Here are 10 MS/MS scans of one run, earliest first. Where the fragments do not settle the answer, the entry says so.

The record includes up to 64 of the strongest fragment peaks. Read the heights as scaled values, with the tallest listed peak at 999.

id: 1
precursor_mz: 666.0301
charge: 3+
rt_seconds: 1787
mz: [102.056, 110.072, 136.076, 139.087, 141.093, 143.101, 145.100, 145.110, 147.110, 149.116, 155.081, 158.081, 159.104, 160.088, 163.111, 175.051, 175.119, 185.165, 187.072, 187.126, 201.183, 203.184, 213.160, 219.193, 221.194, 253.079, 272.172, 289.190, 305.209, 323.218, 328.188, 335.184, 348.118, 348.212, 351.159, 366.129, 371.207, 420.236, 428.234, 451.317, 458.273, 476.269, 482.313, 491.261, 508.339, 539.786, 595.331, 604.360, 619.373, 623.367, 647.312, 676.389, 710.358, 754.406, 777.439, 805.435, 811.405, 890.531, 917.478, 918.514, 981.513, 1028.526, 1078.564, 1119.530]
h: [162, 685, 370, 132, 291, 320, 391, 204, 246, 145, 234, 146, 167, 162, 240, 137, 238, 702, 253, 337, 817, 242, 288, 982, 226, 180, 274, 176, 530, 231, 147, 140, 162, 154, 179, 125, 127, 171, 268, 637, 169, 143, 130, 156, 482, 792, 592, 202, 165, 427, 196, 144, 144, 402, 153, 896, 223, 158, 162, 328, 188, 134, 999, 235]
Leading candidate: K[iTRAQ8plex]GEGEIPGLTDHSVPR (prob. 99%)
Fragment assignments: 102.06 imm E | 110.07 imm H | 175.12 y1+ | 272.17 y2+ | 458.27 y4+ | 491.26 y9++ | 539.79 y10++ | 595.33 y5+ | 619.37 b3+ | 676.39 b4+ | 710.36 y6+ | 777.44 a5+ | 805.44 b5+ | 811.41 y7+ | 890.53 a6+ | 918.51 b6+ | 981.51 y9+ | 1078.56 y10+

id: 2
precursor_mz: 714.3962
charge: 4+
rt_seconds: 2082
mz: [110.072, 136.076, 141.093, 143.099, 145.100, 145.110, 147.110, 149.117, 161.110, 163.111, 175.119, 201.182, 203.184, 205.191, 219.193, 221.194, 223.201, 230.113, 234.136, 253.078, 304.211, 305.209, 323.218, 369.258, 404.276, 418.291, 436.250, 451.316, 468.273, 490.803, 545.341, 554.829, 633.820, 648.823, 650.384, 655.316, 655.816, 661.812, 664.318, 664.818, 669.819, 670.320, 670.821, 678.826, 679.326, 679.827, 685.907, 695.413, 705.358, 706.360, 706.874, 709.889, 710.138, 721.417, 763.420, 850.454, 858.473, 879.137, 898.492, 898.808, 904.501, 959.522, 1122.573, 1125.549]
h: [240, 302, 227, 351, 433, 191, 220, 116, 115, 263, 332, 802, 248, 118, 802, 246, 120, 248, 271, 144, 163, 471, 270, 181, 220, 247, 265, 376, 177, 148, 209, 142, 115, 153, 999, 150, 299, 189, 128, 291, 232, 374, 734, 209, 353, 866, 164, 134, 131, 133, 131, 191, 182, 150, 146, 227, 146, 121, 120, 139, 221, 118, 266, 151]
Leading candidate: [iTRAQ8plex]-K[iTRAQ8plex]NEQGYLAEFATGNDRK[iTRAQ8plex] as its M+1 isotope (prob. 65%)
Fragment assignments: 136.08 imm Y | 304.21 y2++ | 305.21 tag ion | 369.26 b1++ | 451.32 y1+ | 490.80 b3++ | 554.83 b4++ | 706.36 y16+++ | 706.87 y10++ | 709.89 parent-NH3++++ | 710.14 parent-NH3++++ iso1 | 721.42 b7++ | 763.42 y11++

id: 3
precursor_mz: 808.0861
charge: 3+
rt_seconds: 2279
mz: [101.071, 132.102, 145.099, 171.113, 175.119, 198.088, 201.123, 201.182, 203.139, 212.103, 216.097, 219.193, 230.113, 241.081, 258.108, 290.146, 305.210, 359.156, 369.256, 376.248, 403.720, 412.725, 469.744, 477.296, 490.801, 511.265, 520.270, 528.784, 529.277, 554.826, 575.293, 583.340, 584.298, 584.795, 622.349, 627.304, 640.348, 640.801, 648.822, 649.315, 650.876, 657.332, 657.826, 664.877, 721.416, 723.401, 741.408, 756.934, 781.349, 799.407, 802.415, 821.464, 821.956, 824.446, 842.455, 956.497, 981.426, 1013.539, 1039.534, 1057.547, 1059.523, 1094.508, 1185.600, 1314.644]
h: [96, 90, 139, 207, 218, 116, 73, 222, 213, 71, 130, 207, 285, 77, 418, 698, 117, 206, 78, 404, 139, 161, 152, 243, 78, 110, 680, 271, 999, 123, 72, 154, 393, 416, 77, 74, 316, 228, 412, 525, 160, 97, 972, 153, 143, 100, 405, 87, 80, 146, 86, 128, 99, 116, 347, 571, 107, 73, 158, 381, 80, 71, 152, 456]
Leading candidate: [iTRAQ8plex]-K[iTRAQ8plex]NEQGYLAEFATGN[Deamidated]DR (prob. 90%)
Fragment assignments: 101.07 imm Q | 175.12 y1+ | 290.15 y2+ | 305.21 tag ion | 369.26 b1++ | 490.80 b3++ | 554.83 b4++ | 583.34 b5++ | 664.88 b6++ | 721.42 b7++ | 756.93 b8++ | 781.35 y7+ | 802.42 parent-NH3+++ | 821.46 b9++ | 981.43 y9+ | 1094.51 y10+

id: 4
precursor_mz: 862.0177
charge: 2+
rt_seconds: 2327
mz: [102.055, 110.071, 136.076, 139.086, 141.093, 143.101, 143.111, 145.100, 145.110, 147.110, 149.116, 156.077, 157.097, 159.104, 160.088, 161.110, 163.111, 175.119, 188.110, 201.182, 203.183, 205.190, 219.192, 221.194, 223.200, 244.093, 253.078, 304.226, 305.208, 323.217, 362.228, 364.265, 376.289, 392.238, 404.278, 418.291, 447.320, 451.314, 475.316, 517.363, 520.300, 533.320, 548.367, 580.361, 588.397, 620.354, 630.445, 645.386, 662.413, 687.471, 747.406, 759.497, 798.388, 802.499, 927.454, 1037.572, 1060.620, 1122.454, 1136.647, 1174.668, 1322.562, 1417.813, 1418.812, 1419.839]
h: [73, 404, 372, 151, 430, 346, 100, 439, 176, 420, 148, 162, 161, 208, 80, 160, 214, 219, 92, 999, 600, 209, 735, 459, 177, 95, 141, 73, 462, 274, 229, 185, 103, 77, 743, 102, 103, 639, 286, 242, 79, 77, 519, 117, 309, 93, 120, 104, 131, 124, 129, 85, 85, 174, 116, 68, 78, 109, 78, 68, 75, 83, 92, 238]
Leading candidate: [iTRAQ8plex]-VLIESVDNPK[iTRAQ8plex] as its M+1 isotope (prob. 99%)
Fragment assignments: 102.06 imm E | 376.29 a1+ | 404.28 b1+ | 451.31 y1+ | 517.36 b2+ | 548.37 y2+ | 630.45 b3+ | 645.39 y3-NH3+ | 662.41 y3+ | 759.50 b4+ | 1060.62 b7+ | 1174.67 b8+

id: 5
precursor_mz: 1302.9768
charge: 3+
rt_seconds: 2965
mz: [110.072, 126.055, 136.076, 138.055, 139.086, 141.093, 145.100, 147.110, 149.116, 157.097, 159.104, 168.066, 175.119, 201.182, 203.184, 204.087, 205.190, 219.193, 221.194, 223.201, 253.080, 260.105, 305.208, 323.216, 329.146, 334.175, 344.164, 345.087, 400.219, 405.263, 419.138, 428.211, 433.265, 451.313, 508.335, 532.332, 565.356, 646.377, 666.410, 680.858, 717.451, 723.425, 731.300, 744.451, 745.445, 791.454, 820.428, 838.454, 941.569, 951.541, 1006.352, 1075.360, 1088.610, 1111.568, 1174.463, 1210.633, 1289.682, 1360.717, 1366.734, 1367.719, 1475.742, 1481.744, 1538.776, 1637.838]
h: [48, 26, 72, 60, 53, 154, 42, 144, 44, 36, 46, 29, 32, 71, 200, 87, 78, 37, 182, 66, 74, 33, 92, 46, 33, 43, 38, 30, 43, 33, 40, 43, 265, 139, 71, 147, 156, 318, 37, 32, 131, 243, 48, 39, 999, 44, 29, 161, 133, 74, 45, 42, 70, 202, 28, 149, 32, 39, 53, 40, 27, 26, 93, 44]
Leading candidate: [iTRAQ8plex]-QVNVPVM[Oxidation]SNADC[Carbamidomethyl]DSVYGIVGDGVVC[Carbamidomethyl]IDGTGGK[iTRAQ8plex] (prob. 75%)
Fragment assignments: 136.08 imm Y | 157.10 int. VG | 260.11 int. VC[Carbamidomethyl] | 329.15 int. VGDG | 334.18 int. YGI | 344.16 int. PVM[Oxidation] | 433.27 b1+ | 451.31 y1+ | 508.34 y2+ | 532.33 b2+ | 565.36 y3+ | 646.38 b3+ | 666.41 y4+ | 717.45 a4+ | 723.43 y5+ | 745.45 b4+ | 838.45 y6+ | 941.57 b6+ | 951.54 y7+ | 1088.61 b7+ | 1111.57 y8+ | 1210.63 y9+ | 1289.68 b9+ | 1360.72 b10+ | 1366.73 y11+ | 1475.74 b11+ | 1481.74 y12+ | 1538.78 y13+ | 1637.84 y14+

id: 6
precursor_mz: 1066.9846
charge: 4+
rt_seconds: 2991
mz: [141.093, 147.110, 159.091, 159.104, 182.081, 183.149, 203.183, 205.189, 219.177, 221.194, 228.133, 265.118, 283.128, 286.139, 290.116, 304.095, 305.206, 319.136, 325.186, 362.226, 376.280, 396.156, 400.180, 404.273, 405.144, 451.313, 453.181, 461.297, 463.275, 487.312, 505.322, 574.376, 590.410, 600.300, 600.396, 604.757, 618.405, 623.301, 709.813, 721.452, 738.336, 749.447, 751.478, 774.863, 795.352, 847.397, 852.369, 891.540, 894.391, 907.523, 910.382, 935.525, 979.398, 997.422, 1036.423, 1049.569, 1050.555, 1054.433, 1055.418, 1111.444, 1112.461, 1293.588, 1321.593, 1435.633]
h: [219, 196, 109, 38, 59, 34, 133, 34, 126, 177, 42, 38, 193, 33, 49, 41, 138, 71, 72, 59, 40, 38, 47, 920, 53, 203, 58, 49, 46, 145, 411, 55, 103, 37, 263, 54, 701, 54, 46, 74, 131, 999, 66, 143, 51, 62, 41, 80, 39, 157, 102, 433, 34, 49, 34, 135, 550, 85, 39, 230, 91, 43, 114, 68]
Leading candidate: [iTRAQ8plex]-GTC[Carbamidomethyl]N[Deamidated]GDSGGPLNLNGMTYGITSFGSSAGC[Carbamidomethyl]EAGYPDAFTR (prob. 90%)
Fragment assignments: 362.23 b1+ | 463.28 b2+ | 623.30 b3+ | 738.34 b4+ | 795.35 b5+ | 852.37 y7-NH3+ | 910.38 b6+ | 979.40 b7-H2O+ | 997.42 b7+ | 1036.42 b8-H2O+ | 1054.43 b8+ | 1111.44 b9+ | 1293.59 a11+ | 1321.59 b11+ | 1435.63 b12+

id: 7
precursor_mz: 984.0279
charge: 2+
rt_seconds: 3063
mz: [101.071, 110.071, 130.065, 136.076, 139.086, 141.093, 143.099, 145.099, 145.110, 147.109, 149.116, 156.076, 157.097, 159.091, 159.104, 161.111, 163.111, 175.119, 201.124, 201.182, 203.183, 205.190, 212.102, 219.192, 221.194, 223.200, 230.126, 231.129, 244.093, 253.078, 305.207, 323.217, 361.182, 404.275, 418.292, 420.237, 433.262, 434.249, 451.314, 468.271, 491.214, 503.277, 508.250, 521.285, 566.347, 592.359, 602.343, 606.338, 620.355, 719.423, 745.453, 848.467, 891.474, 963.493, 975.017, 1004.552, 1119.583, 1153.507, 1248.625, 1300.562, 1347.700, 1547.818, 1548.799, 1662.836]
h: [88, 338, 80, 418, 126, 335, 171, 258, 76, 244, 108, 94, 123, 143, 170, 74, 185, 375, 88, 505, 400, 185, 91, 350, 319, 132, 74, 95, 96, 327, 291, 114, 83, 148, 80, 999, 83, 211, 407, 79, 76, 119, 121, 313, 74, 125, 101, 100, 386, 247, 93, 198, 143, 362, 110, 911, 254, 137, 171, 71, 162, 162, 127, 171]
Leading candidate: [iTRAQ8plex]-DTVVEN[Deamidated]LGQVVFGER (prob. 99%)
Fragment assignments: 101.07 imm Q | 175.12 y1+ | 201.12 int. TV | 361.18 y3+ | 420.24 b1+ | 503.28 b2-H2O+ | 508.25 y4+ | 521.29 b2+ | 592.36 a3+ | 602.34 b3-H2O+ | 620.36 b3+ | 719.42 b4+ | 848.47 b5+ | 891.47 y8+ | 963.49 b6+ | 975.02 parent-H2O++ | 1004.55 y9+ | 1119.58 y10+ | 1248.63 y11+ | 1347.70 y12+ | 1547.82 y14+

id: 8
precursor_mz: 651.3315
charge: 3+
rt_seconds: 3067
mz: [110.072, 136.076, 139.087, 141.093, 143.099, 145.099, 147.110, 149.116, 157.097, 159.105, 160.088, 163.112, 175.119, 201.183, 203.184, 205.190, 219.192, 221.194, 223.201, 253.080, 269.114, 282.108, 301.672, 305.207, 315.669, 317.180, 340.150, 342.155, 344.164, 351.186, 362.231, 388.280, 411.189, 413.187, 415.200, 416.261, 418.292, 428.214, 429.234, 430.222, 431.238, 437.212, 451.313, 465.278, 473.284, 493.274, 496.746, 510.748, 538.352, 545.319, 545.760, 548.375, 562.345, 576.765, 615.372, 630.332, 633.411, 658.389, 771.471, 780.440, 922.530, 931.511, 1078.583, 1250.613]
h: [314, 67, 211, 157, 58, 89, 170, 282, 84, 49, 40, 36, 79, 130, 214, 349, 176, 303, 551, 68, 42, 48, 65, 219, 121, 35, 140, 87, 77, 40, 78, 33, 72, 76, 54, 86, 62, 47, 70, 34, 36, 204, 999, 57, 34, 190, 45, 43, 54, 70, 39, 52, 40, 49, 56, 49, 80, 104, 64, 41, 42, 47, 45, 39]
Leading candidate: [iTRAQ8plex]-GMHAGDFC[Carbamidomethyl]LLEALGR as its M+1 isotope (prob. 99%)
Fragment assignments: 110.07 imm H | 175.12 y1+ | 315.67 b3++ | 351.19 b4++ | 362.23 b1+ | 416.26 y4+ | 428.21 b6-H2O++ | 437.21 b6++ | 465.28 a2+ | 493.27 b2+ | 510.75 b7++ | 630.33 b3+ | 658.39 y6+ | 771.47 y7+ | 931.51 y8+ | 1078.58 y9+ | 1250.61 y11+

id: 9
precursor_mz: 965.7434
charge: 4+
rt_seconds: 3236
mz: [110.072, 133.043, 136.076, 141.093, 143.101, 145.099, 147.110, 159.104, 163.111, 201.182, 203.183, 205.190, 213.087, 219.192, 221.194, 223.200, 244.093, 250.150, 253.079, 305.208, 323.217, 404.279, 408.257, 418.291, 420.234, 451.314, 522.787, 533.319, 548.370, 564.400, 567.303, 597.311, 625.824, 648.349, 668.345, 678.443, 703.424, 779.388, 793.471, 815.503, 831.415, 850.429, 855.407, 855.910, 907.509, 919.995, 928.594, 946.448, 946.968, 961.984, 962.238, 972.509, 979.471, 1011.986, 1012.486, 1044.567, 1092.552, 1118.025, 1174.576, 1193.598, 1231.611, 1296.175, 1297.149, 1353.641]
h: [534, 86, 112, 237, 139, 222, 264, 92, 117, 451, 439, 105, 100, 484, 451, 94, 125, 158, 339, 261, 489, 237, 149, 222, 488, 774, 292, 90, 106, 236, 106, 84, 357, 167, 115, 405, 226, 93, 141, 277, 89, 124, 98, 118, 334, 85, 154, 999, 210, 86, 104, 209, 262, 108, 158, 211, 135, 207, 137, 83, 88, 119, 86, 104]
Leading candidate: [iTRAQ8plex]-QRDFTYDPVSWGDM[Oxidation]PDLINELHNDNIK[iTRAQ8plex] as its M+3 isotope (prob. 70%) or [iTRAQ8plex]-QRDFTYDP[Oxidation]VSWGDMPDLINELHNDNIK[iTRAQ8plex] as its M+3 isotope (prob. 10%) or [iTRAQ8plex]-QRDFTYDPVSW[Oxidation]GDMPDLINELHNDNIK[iTRAQ8plex] as its M+3 isotope (prob. 5%)
Fragment assignments (first sequence): 110.07 imm H | 136.08 imm Y | 451.31 y1+ | 522.79 y6++ | 564.40 y2+ | 678.44 y3+ | 793.47 y4+ | 850.43 b11++ | 907.51 y5+ | 920.00 y13++ | 1044.57 y6+

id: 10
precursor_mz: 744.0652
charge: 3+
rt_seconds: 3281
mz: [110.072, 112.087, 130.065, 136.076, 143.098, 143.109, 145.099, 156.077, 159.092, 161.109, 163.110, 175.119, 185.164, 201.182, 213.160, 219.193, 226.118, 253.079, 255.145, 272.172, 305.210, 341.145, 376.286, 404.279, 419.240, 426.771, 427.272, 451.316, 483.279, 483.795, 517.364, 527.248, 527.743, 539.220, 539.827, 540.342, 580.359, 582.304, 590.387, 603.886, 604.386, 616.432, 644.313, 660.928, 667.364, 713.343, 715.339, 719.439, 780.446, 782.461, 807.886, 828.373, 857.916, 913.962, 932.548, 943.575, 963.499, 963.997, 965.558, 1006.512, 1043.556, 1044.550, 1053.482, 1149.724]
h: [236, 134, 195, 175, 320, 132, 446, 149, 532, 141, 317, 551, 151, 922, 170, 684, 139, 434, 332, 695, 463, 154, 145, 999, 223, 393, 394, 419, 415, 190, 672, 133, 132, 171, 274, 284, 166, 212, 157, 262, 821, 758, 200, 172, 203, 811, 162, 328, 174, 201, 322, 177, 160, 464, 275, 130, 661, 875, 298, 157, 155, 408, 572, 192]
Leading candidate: [iTRAQ8plex]-VLVPTEIVPQDMYFPR with a sodium ion in place of a proton (+21.982 Da); the site is not settled (prob. 90%)
Fragment assignments: 112.09 imm R-NH3 | 136.08 imm Y | 175.12 y1+ | 255.15 y2-NH3+ | 272.17 y2+ | 305.21 tag ion | 341.15 int. PQD | 376.29 a1+ | 404.28 b1+ | 419.24 y3+ | 517.36 b2+ | 527.25 y8++ | 582.30 y4+ | 616.43 b3+ | 713.34 y5+ | 807.89 y13++ | 828.37 y6+ | 913.96 y15++ | 965.56 b6+ | 1053.48 y8+

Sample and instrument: The analysed material came from Penaeus vannamei. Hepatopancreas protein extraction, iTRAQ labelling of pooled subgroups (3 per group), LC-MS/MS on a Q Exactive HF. Peptides were produced with trypsin as the protease. Spectra were acquired on Q Exactive HF.